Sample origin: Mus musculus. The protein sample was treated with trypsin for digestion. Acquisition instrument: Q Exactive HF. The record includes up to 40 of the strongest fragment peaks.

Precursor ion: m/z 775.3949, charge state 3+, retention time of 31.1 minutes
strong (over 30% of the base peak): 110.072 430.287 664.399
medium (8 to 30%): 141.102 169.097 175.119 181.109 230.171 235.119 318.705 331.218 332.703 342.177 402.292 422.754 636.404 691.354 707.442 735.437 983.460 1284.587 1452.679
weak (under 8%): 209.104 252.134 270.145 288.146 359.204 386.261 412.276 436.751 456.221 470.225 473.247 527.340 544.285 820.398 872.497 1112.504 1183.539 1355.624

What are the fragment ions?
175.12 -> y1 +R; 359.20 -> y3 +PS; 473.25 -> y4 +N; 544.29 -> y5 +A; 691.35 -> y6 +F; 820.40 -> y7 +E; 983.46 -> y8 +Y; 1112.50 -> y9 +E; 1183.54 -> y10 +A; 1284.59 -> y11 +T; 1355.62 -> y12 +A; 1452.68 -> y13 +P; 331.22 -> b1 +[TMT6plex]-T; 430.29 -> b2 +V; 527.34 -> b3 +P; 664.40 -> b4 +H; 332.70 -> b4^2; 735.44 -> b5 +A; 872.50 -> b6 +H; 436.75 -> b6^2; 342.18 -> y3-NH3; 456.22 -> y4-NH3; 412.28 -> b2-H2O; 402.29 -> a2; 636.40 -> a4; 707.44 -> a5; 141.10 -> int PA-CO; 169.10 -> int PA; 181.11 -> int HA-CO; 209.10 -> int HA; 235.12 -> int PH; 252.13 -> int PAT-H2O; 270.15 -> int PAT; 470.23 -> int PATAE; 110.07 -> Imm-H; 230.17 -> tag ion

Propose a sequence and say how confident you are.
- [TMT6plex]-TVPHAHPATAEYEFANPSR (almost certain, 99%)

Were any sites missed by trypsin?
No, none.

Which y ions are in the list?
y1, y3, y4, y5, y6, y7, y8, y9, y10, y11, y12 and y13.

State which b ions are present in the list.
b1, b2, b3, b4, b5 and b6.